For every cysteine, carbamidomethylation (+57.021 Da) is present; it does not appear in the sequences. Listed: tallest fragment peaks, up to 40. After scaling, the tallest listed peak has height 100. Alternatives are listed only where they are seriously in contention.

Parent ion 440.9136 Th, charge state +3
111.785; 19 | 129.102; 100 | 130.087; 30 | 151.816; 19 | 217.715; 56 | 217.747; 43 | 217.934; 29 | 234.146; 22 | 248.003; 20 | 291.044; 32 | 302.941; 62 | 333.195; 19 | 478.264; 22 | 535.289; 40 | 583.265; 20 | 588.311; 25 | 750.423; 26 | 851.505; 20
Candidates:
1. KQNTVSKGPFSK [0.90]
Modifications: none
Calculated monoisotopic mass: 1319.7197 Da
Matched intensity: 44%
Bonds covered: 4 of 11
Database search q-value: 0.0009
Species: Homo sapiens
Residues whose order the peaks leave open: K1-V5, S6-K7, P9-F10, S11-K12
Fragment matches:
| m/z | ion |
|---|---|
| 234.146 | y2 |
| 478.264 | y4 |
| 535.289 | y5 |
| 750.423 | y7 |
| 129.102 | y1-H2O |
| 130.087 | y1-NH3 |
| 588.311 | y11-NH3(2+) |

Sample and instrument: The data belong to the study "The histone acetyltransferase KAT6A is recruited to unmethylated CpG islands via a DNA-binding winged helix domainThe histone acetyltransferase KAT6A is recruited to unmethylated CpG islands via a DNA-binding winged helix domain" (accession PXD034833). The origin of the sample is Homo sapiens. Experimental condition: strain: HEK293; material: cells; extract: FLAG immunoprecipitation. The protease used was trypsin. Instrument = Q Exactive HF; fragmentation = HCD.